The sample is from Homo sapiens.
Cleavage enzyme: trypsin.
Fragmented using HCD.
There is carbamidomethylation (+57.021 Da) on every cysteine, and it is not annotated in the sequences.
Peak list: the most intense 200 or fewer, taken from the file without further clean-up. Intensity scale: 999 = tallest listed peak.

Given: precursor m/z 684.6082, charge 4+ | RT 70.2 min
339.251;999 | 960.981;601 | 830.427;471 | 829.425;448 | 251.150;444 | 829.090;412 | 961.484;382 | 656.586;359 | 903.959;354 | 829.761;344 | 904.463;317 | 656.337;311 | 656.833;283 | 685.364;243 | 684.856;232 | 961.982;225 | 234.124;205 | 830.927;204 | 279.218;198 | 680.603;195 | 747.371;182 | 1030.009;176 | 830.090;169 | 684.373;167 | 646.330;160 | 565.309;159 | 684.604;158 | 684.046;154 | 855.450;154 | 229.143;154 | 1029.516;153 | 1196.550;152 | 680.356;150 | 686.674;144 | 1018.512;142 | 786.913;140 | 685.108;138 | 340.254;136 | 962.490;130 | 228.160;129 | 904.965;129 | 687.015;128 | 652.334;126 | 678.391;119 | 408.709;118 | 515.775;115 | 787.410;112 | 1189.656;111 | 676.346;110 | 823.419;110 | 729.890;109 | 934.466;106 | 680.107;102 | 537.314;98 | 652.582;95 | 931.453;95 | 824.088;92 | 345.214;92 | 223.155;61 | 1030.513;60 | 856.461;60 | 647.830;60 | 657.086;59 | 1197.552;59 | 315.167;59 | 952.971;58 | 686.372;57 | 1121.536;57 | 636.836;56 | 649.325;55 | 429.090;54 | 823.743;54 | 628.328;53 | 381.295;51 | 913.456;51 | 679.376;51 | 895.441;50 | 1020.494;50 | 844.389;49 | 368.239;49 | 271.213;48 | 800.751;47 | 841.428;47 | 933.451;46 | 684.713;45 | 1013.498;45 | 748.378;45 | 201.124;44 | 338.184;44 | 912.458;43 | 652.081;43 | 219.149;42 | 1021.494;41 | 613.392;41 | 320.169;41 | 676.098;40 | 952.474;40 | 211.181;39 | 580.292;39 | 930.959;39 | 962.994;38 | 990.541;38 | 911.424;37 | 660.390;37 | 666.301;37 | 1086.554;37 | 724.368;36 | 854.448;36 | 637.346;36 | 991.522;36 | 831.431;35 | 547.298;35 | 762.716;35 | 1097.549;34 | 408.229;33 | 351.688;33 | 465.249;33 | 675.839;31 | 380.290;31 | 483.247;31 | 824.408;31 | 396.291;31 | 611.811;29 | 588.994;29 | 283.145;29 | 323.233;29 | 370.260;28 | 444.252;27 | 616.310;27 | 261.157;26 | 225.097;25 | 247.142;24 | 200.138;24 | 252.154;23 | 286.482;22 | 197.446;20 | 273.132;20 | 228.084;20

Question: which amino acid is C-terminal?
Arginine, symbol R.

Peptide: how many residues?
Residues: 23.

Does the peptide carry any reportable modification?
No modifications to list.

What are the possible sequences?
IHSINLHNFSNSVLETLNEQRNR 99%

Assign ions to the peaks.
int SI = 201.124 | a_2 = 223.155 | int HS = 225.097 | b_2 = 251.150 | b_2 isotope = 252.154 | int SIN = 315.167 | b_3-18 = 320.169 | b_3 = 338.184 | y_5^2+ = 351.688 | b_7^2+ = 408.229 | y_6^2+ = 408.709 | b_8^2+ = 465.249 | y_8^2+ = 515.775 | a_5 = 537.314 | b_5-18 = 547.298 | b_5 = 565.309 | y_9^2+ = 580.292 | y_10-17^2+ = 628.328 | y_10^2+ = 636.836 | y_22^4+ = 656.337 | y_22^4+ isotope = 656.586 | y_22^4+ 2nd isotope = 656.833 | y_22^4+ 3rd isotope = 657.086 | b_6-18 = 660.390 | b_6 = 678.391 | precursor-18^4+ = 680.107 | precursor-17^4+ = 680.356 | precursor-17^4+ isotope = 680.603 | precursor^4+ = 684.604 | precursor^4+ isotope = 684.856 | precursor^4+ 2nd isotope = 685.108 | precursor^4+ 3rd isotope = 685.364 | y_17^3+ = 686.674 | y_18^3+ = 724.368 | y_12^2+ = 729.890 | y_13^2+ = 786.913 | y_13^2+ isotope = 787.410 | y_21^3+ = 829.090 | y_21^3+ isotope = 829.425 | y_21^3+ 2nd isotope = 829.761 | y_21^3+ 3rd isotope = 830.090 | y_14^2+ = 830.427 | y_14^2+ isotope = 830.927 | y_14^2+ 2nd isotope = 831.431 | b_22^3+ = 854.448 | b_16-17^2+ = 895.441 | b_16^2+ = 903.959 | b_16^2+ isotope = 904.463 | b_16^2+ 2nd isotope = 904.965 | b_8-17 = 912.458 | y_16-17^2+ = 952.474 | y_16-17^2+ isotope = 952.971 | y_16^2+ = 960.981 | y_16^2+ isotope = 961.484 | y_16^2+ 2nd isotope = 961.982 | y_16^2+ 3rd isotope = 962.490 | y_8-17 = 1013.498 | y_17-18^2+ = 1020.494 | y_17^2+ = 1029.516 | y_17^2+ isotope = 1030.009 | y_17^2+ 2nd isotope = 1030.513